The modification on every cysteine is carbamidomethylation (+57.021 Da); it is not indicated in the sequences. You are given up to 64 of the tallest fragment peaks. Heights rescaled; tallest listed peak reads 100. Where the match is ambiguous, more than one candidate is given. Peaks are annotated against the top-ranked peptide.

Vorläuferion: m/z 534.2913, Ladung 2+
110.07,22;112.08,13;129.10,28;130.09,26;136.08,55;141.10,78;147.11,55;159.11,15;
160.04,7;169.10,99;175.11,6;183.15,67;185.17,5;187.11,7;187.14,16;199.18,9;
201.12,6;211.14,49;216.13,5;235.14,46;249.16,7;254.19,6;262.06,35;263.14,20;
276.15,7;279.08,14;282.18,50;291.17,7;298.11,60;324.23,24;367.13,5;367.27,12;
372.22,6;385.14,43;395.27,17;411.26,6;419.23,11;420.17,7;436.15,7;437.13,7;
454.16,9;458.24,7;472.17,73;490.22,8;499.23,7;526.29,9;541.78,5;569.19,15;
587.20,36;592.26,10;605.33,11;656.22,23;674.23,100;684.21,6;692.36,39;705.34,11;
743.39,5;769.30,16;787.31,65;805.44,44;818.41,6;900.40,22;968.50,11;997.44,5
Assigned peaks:
147.11 → y1
291.17 → y3
419.23 → y4
605.33 → y6
692.36 → y7
805.44 → y8
968.50 → y9
263.14 → b2
129.10 → y1-H2O
130.09 → y1-NH3
216.13 → y2-H2O
235.14 → a2
136.08 → Imm-Y
Possible identities:
1. VYLSSVQGSK 0.99
Calculated monoisotopic mass: 1066.5659 Da | Explained intensity: 24% | Bonds covered: 7 of 9 | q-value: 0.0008 | Neutral mass: 1066.568 Da

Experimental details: Cleaved with trypsin. The software merged each recognised isotope cluster into one peak at charge 1.